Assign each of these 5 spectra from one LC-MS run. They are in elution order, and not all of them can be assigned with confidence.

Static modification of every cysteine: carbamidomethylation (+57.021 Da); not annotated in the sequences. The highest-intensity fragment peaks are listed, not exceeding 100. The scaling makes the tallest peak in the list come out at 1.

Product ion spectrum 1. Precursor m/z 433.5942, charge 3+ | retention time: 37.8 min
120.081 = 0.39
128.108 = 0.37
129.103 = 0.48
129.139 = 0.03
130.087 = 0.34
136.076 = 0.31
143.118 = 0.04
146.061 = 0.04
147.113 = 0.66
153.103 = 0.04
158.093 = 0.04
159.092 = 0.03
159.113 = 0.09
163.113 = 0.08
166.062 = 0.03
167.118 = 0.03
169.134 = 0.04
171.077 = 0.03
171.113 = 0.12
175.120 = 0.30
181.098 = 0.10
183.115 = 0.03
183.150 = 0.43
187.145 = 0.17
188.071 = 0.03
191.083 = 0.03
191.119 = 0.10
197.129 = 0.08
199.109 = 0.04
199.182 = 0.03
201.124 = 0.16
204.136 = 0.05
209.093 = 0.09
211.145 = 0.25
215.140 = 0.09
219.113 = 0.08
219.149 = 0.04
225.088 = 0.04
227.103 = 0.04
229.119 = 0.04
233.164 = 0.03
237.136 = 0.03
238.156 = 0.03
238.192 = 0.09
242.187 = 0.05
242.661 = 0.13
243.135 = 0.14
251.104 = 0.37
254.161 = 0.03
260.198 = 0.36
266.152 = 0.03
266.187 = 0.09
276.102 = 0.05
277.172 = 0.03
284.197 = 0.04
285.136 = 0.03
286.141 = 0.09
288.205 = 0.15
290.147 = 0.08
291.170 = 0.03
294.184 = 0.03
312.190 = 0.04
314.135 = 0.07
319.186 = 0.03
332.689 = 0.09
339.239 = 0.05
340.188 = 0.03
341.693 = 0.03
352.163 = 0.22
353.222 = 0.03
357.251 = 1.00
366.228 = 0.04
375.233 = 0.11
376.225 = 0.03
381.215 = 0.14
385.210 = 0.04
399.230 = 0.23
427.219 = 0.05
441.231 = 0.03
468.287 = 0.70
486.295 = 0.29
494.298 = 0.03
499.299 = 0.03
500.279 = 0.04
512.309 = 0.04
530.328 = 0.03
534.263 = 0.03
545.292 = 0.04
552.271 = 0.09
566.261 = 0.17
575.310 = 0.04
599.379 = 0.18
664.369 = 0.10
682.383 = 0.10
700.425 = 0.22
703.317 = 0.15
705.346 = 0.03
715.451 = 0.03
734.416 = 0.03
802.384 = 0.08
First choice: (ac)-IKDLSTIEPLK (tentative, 45%) or (ac)-LKDISTLEPLK (tentative, 45%)
These differ only by I and L, which have the same mass.
Identified fragments, assuming the first:
ion	m/z
a1+	128.108
y1-H2O+	129.103
y1-NH3+	130.087
y1+	147.113
internal LS-H2O	183.115
internal PL-CO	183.150
internal TI-CO	187.145
internal TI-H2O	197.129
internal EP-CO	199.109
internal LS	201.124
internal EP-H2O	209.093
internal PL	211.145
internal TI	215.140
internal EP	227.103
internal DL	229.119
y2-H2O+	242.187
internal IE	243.135
y2+	260.198
b2-H2O+	266.187
b2+	284.197
b5-H2O++	291.170
y3-H2O+	339.239
internal IEP	340.188
b6-H2O++	341.693
y3+	357.251
b3-H2O+	381.215
b3+	399.230
y4-H2O+	468.287
y4+	486.295
b4-H2O+	494.298
b4+	512.309
y5+	599.379
b6-H2O+	682.383
y6+	700.425

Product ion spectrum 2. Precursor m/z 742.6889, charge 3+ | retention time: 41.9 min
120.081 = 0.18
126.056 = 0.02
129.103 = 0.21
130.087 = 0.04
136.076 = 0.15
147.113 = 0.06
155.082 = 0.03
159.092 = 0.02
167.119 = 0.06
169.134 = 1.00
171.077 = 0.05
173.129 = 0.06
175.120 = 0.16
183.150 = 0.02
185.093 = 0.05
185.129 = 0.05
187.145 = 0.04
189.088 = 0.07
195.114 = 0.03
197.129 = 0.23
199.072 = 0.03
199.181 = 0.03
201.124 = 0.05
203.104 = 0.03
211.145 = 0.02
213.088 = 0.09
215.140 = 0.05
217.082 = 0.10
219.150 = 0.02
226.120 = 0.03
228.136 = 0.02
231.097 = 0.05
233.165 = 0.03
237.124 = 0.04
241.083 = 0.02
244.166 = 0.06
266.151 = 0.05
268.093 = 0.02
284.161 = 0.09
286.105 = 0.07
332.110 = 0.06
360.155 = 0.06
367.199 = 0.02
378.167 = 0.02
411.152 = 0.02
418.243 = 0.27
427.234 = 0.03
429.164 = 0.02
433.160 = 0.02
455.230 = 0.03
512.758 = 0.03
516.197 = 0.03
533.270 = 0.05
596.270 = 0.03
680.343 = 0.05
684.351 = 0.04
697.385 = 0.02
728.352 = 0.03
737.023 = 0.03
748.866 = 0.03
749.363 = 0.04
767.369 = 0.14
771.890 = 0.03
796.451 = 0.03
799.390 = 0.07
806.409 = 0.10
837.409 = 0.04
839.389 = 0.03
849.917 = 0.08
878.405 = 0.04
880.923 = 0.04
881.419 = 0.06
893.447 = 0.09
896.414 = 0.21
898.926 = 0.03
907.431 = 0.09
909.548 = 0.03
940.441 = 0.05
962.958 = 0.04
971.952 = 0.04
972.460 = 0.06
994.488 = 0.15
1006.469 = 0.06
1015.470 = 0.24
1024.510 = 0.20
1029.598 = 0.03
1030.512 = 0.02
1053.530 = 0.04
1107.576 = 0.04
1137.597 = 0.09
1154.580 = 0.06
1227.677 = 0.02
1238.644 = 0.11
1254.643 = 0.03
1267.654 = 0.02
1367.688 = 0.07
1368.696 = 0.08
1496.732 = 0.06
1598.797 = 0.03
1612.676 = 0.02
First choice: (+26)-GLSEDTTEETLKESFDGSVR (leaning, 80%) or none of these (doubtful, 20%)
Identified fragments:
ion	m/z
immonium F	120.081
a2+	169.134
internal LS-CO	173.129
y1+	175.120
internal TT-H2O	185.093
internal TL-CO	187.145
internal SE-CO	189.088
b2+	197.129
internal SE-H2O	199.072
internal LS	201.124
internal TT	203.104
internal TE-H2O	213.088
internal TL	215.140
internal SE	217.082
internal TE	231.097
b3-H2O+	266.151
b3+	284.161
internal SED	332.110
y4+	418.243
internal SEDT	433.160
y9++	512.758
y5+	533.270
y6+	680.343
y12++	684.351
y13++	748.866
y7-H2O+	749.363
y7+	767.369
y14++	799.390
y15++	849.917
y8-H2O+	878.405
y8+	896.414
y16-NH3++	898.926
y16++	907.431
y17++	971.952
y17++ 13C	972.460
y18-H2O++	1006.469
y18++	1015.470
y9+	1024.510
y10+	1137.597
y11+	1238.644
y12+	1367.688
y12+ 13C	1368.696
y13+	1496.732

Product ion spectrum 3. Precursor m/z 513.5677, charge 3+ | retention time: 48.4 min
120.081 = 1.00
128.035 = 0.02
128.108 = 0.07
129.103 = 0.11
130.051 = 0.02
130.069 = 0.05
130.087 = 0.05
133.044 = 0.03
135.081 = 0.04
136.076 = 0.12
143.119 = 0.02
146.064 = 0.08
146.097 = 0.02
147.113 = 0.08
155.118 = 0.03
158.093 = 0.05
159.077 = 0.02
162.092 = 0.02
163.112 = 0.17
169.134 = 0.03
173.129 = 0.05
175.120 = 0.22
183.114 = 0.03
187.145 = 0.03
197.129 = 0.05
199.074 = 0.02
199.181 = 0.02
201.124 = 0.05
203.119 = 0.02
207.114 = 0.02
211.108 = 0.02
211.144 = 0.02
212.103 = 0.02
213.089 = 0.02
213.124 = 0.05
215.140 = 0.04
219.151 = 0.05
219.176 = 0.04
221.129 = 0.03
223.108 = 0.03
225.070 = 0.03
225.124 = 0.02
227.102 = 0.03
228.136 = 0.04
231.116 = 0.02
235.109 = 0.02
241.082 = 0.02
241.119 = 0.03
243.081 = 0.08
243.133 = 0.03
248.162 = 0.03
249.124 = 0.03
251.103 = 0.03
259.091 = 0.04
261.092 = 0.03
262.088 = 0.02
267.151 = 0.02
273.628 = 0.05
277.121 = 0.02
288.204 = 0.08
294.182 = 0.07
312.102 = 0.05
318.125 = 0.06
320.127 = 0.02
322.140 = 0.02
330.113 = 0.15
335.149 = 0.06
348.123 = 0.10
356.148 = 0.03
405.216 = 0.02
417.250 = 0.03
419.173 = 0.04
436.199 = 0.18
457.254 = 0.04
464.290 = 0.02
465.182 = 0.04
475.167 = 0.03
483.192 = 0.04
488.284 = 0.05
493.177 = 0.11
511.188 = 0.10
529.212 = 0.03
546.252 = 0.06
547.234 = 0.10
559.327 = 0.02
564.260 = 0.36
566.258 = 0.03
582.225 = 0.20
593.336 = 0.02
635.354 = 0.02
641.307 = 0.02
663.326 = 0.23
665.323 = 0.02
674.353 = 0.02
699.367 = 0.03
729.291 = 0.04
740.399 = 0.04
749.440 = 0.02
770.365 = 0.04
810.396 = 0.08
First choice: (+26)-M(ox)SSYAFFVQTCR (fairly confident, 90%)
Matched intensity: 61%
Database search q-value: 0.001
Identified fragments:
ion	m/z
immonium F	120.081
immonium C(cam)	133.044
immonium Y	136.076
a1+	146.064
y1-NH3+	158.093
y1+	175.120
internal YA-CO	207.114
internal SY-CO	223.108
internal VQ	228.136
internal YA	235.109
b2-H2O+	243.081
internal SY	251.103
b2+	261.092
internal TC	262.088
y4-H2O++	273.628
y2-NH3+	318.125
a3+	320.127
internal SYA	322.140
b3-H2O+	330.113
y2+	335.149
b3+	348.123
y3-NH3+	419.173
y3+	436.199
a4+	483.192
b4-H2O+	493.177
b4+	511.188
y4-H2O+	546.252
y4-NH3+	547.234
y4+	564.260
b5+	582.225
y5+	663.326
b6+	729.291
y6+	810.396

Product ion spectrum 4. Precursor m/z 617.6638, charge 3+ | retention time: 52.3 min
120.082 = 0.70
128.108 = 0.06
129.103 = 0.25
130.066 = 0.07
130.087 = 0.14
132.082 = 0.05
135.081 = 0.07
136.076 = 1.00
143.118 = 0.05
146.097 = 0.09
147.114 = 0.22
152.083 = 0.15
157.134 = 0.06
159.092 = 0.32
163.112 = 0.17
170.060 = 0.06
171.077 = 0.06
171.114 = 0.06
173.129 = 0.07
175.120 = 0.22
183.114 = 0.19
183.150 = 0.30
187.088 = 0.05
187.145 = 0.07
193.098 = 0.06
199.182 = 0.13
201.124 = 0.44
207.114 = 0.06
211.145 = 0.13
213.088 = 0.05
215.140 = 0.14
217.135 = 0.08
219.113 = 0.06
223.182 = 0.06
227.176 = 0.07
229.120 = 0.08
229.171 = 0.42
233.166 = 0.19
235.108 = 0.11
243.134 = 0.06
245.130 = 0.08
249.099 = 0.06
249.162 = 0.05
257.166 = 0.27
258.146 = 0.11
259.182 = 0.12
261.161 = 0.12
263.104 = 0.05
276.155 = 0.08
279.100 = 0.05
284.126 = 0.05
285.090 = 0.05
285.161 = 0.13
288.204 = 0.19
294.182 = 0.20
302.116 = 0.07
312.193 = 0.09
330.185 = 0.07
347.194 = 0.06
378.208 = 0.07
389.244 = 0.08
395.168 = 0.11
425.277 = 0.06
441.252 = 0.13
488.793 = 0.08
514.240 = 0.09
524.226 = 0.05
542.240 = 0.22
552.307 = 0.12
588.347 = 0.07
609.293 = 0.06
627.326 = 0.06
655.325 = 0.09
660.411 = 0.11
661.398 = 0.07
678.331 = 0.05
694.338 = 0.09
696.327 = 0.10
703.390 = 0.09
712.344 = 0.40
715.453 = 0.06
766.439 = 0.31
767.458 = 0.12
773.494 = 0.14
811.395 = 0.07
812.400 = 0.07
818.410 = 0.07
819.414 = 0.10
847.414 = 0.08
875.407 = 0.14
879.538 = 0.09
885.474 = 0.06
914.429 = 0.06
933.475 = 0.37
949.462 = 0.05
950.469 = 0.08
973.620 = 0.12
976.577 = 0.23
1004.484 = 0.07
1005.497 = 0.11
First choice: (ac)-HSQFIGYPITLYLEK (leaning, 75%) or (ac)-HSQFLGYPITLYLEK (doubtful, 10%) or none of these (doubtful, 15%)
These differ only by I and L, which have the same mass.
Identified fragments, assuming the first:
ion	m/z
immonium F	120.082
y1-H2O+	129.103
y1-NH3+	130.087
immonium Y	136.076
y1+	147.114
a1+	152.083
b2-H2O+	249.099
y2-H2O+	258.146
y2+	276.155
internal PIT-H2O	294.182
internal PIT	312.193
y3+	389.244
b3+	395.168
internal PITL	425.277
y8++	488.793
a4+	514.240
b4-H2O+	524.226
b4+	542.240
y4+	552.307
internal PITLY	588.347
a5+	627.326
b5+	655.325
b6-H2O+	694.338
b6+	712.344
y6+	766.439
a7+	847.414
b7+	875.407
y8+	976.577

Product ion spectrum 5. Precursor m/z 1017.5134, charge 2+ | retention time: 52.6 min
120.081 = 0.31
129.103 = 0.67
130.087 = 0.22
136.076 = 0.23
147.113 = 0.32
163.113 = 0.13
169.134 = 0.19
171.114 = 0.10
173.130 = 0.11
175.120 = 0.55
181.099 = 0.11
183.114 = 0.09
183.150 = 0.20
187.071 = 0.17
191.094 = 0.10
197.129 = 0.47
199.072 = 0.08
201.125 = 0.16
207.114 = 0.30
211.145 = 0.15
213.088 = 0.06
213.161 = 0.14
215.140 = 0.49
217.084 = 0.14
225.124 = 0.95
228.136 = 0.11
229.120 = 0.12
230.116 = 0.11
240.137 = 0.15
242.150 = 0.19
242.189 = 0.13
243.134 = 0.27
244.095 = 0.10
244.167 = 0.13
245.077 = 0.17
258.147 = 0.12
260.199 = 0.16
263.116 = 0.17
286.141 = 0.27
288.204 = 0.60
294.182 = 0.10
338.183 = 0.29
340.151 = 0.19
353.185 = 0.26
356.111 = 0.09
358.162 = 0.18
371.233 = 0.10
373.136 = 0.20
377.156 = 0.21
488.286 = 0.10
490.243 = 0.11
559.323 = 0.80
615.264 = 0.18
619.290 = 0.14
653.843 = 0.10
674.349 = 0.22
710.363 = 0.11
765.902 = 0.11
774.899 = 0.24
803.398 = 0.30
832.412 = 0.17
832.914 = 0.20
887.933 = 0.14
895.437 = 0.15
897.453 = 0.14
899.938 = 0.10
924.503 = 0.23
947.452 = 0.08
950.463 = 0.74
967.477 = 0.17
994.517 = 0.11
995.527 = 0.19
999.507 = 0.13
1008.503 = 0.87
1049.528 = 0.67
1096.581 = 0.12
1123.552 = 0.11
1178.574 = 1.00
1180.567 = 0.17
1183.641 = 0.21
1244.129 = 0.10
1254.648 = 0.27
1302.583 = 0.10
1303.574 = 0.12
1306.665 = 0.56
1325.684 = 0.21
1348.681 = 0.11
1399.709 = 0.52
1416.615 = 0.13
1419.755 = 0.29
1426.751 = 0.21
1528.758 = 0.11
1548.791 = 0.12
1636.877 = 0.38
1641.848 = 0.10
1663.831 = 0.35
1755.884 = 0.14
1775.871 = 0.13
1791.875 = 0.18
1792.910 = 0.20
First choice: (ac)-VTQDELKEVFEDAAEIR (fairly confident, 85%) or none of these (doubtful, 15%)
Matched intensity: 56%
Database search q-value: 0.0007
Taxon: Homo sapiens
Identified fragments:
ion	m/z
immonium F	120.081
y1+	175.120
internal DA	187.071
internal EV-CO	201.125
a2+	215.140
internal DE-CO	217.084
b2-H2O+	225.124
internal EV	229.120
internal TQ	230.116
internal KE-H2O	240.137
internal LK	242.189
b2+	243.134
internal QD	244.095
internal DE	245.077
internal KE	258.147
y2+	288.204
internal DEL-H2O	340.151
b3-H2O+	353.185
internal DEL	358.162
internal ELK	371.233
internal QDE	373.136
y4+	488.286
y5+	559.323
b5+	615.264
y11++	653.843
y6+	674.349
y13-H2O++	765.902
y13++	774.899
y7+	803.398
y14++	832.412
y14++ 13C	832.914
y15-NH3++	887.933
y8+	950.463
b8-H2O+	967.477
parent-H2O++	1008.503
y9+	1049.528
y10+	1178.574
y11+	1306.665
y12+	1419.755
y13+	1548.791
y14+	1663.831
y15+	1791.875

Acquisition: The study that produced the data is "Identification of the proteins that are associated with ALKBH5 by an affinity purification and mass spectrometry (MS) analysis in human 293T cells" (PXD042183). The sample is from Homo sapiens. Conditions of this sample: strain: HEK293T; material: nuclear extract; genotype: overexpression of HA-tagged ALKBH5; treatment: anti-HA affinity purification (bait HA-ALKBH5); medium: DMEM with 10% fetal bovine serum; extract: anti-HA immunoprecipitate, in-gel. The proteins had been digested by trypsin. How were the spectra acquired? On Q Exactive, using HCD.